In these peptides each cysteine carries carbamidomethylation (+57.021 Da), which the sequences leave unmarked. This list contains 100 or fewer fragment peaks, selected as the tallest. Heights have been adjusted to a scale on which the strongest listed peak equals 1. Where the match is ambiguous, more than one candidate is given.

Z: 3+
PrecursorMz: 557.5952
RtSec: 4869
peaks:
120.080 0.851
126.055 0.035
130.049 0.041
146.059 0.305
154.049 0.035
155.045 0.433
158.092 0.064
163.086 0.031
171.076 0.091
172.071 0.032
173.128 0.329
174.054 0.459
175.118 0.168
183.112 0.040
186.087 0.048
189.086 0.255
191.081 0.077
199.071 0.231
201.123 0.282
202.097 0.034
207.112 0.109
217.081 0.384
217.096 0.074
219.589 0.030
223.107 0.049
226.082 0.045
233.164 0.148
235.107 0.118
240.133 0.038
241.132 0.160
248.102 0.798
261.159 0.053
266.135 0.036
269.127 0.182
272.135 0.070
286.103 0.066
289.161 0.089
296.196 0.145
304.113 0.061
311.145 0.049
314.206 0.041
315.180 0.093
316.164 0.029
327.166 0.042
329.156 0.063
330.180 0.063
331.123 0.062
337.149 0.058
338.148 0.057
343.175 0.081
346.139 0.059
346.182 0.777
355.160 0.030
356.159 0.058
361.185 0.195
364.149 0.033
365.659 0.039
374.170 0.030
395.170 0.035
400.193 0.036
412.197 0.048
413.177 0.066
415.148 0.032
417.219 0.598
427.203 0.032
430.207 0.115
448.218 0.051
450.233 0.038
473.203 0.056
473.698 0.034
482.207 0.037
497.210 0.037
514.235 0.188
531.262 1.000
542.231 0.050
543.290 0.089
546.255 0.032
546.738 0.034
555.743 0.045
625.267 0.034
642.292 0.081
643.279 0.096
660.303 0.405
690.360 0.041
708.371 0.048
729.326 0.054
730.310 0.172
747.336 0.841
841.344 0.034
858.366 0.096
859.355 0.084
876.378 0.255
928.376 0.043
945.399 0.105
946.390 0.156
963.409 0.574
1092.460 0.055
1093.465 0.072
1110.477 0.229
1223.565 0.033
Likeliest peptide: GW(kyn)LSLFSESENAGNR
Certainty: 0.90
PTMs: oxidation to kynurenine on W2
Theoretical neutral mass: 1669.7696 Da
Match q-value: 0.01
Protein: Ammonia monooxygenase subunit B (amoB, A0A060HVN7)
Order not shown by the fragments: G1-W2
Peak identities:
ion	m/z
Imm-F	120.080
y1-NH3	158.092
int(GN)	172.071
int(LS-CO)	173.128
y1	175.118
int(LS-H2O)	183.112
int(NA)	186.087
int(SE-CO)	189.086
int(SE-H2O)	199.071
int(LS)	201.123
int(FS-CO)	207.112
int(SE)	217.081
int(FS-H2O)	217.096
int(LF-CO)	233.164
int(FS)	235.107
b2	248.102
int(LF)	261.159
y5(2+)	266.135
y2-NH3	272.135
int(SES-H2O)	286.103
y2	289.161
int(LSL-H2O)	296.196
int(SES)	304.113
int(LSL)	314.206
y3-NH3	329.156
int(SEN)	331.123
b3-H2O	343.175
int(FSE-H2O)	346.139
y3	346.182
b3	361.185
int(FSE)	364.149
y7-NH3(2+)	365.659
y7(2+)	374.170
y4-NH3	400.193
y4	417.219
b4-H2O	430.207
b4	448.218
y9-H2O(2+)	473.203
y9-NH3(2+)	473.698
y9(2+)	482.207
y5-NH3	514.235
y5	531.262
b5-H2O	543.290
y10-H2O(2+)	546.738
y10(2+)	555.743
y6-H2O	642.292
y6-NH3	643.279
y6	660.303
b6-H2O	690.360
b6	708.371
y7-H2O	729.326
y7-NH3	730.310
y7	747.336
y8-H2O	858.366
y8-NH3	859.355
y8	876.378
y9-H2O	945.399
y9-NH3	946.390
y9	963.409
y10-H2O	1092.460
y10-H2O 13C	1093.465
y10	1110.477
y11	1223.565

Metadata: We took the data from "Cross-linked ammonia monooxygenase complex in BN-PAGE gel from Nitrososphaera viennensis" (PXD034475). This sample is of Nitrososphaera viennensis EN76 origin. Sample conditions: strain: EN76; material: membrane protein complex (ammonia monooxygenase band); treatment: DSSO cross-linking; medium: freshwater medium with ammonium chloride and pyruvate, continuous culture; extract: DDM membrane extract, BN-PAGE band 7. Protease for the digest: trypsin. Instrument used: Q Exactive HF. Fragmentation used: HCD.